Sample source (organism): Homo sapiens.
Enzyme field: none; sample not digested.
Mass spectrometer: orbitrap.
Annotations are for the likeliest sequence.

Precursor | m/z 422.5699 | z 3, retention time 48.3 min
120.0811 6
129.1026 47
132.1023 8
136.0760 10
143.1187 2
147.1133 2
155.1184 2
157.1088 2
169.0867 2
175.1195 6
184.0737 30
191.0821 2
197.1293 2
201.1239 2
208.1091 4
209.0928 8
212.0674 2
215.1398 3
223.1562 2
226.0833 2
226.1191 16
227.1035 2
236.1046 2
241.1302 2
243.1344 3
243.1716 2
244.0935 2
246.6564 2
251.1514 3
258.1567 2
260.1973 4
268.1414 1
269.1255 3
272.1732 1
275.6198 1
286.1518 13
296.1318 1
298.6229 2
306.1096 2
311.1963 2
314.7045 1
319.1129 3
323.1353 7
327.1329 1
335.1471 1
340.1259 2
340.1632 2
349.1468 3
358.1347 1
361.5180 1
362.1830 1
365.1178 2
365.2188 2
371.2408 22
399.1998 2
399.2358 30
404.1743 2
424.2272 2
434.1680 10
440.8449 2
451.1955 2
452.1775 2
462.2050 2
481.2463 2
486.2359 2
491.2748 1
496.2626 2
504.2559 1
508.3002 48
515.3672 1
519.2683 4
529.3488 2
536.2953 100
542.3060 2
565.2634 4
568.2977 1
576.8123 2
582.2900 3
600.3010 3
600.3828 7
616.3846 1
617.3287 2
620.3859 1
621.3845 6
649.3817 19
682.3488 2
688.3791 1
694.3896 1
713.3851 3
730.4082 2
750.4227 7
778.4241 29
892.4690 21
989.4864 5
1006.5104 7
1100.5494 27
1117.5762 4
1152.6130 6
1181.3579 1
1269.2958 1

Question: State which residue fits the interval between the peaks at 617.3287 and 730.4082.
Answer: Peak-to-peak difference 113.0795; matches leucine or isoleucine (L/I), residue mass 113.0841.

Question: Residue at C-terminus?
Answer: Residue: leucine or isoleucine (L/I).

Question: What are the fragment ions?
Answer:
132.1023: y1
215.1398: internal-EI-CO
223.1562: internal-IH-CO
226.0833: internal-EN-H2O
243.1344: internal-EI
243.1716: y2-NH3
244.0935: internal-EN
251.1514: internal-IH
258.1567: a2
260.1973: y2
268.1414: b2-H2O
269.1255: b2-NH3
286.1518: b2
340.1259: internal-ENN-H2O
358.1347: internal-ENN
371.2408: a3
399.2358: b3
486.2359: internal-ENNK
508.3002: a4
519.2683: b4-NH3
536.2953: b4
600.3010: y5-NH3
617.3287: y5
621.3845: a5
649.3817: b5
713.3851: y6-NH3
730.4082: y6
750.4227: a6
778.4241: b6
892.4690: b7
989.4864: b8-NH3
1006.5104: b8
1117.5762: b9-NH3

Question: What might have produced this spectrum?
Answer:
1. REIHLENNKL (very strong, 99%)